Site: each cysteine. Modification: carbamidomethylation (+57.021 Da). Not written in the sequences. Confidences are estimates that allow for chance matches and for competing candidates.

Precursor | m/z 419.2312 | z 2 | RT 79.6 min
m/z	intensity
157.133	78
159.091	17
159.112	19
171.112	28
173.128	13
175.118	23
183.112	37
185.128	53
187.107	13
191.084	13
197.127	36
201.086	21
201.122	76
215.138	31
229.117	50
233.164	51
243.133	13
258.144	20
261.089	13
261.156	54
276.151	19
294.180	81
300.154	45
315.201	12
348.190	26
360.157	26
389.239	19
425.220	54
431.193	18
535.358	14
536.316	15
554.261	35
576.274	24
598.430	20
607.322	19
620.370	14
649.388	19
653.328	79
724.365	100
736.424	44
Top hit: unassigned

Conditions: The enzyme used for digestion was trypsin. MS used: Q Exactive.